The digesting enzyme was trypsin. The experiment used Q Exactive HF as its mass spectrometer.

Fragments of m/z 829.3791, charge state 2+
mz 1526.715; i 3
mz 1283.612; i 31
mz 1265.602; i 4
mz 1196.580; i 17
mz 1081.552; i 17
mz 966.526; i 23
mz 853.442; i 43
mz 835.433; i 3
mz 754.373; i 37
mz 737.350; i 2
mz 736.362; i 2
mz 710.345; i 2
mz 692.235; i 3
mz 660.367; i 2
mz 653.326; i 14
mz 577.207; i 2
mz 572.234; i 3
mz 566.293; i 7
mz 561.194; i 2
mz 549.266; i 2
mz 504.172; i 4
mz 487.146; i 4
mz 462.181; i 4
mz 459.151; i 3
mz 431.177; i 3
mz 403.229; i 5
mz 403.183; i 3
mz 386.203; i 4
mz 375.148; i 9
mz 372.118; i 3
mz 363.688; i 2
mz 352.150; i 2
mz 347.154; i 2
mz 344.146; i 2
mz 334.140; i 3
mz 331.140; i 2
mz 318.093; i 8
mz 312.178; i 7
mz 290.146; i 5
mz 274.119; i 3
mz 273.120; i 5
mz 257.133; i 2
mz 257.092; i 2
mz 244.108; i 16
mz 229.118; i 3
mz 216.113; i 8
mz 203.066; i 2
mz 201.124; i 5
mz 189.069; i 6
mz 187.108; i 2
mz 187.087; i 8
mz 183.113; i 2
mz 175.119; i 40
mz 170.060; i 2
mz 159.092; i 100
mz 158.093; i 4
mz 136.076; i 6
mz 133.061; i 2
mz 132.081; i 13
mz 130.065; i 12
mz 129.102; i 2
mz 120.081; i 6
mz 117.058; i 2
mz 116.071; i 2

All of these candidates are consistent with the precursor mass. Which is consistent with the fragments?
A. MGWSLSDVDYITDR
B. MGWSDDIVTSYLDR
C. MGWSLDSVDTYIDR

The answer is MGWSDDIVTSYLDR, option B.

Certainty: 0.99
Peak annotations: W immonium (159.092), y7 (853.442), y1 (175.119), y6 (754.373), y11 (1283.612), y8 (966.526), y10 (1196.580), y9 (1081.552), int(GW) (244.108), y5 (653.326), b3 (375.148), int(GW-CO) (216.113), int(SDD) (318.093), y4 (566.293), b2 (189.069), Y immonium (136.076), y3 (403.229), y2 (290.146), int(VT) (201.124), y2-NH3 (273.120), y3-NH3 (386.203), b4 (462.181), int(WSDD) (504.172), y1-NH3 (158.093), y11-H2O (1265.602), int(DI) (229.118), int(SDDI) (431.177), int(TSY-H2O) (334.140), int(WS) (274.119), y7-H2O (835.433), b6 (692.235), y13 (1526.715), int(GWS) (331.140), int(TSY) (352.150), b5 (577.207), y4-NH3 (549.266), y6-NH3 (737.350), int(DDI) (344.146), y6-H2O (736.362), int(SD) (203.066), a3 (347.154), int(VT-H2O) (183.113)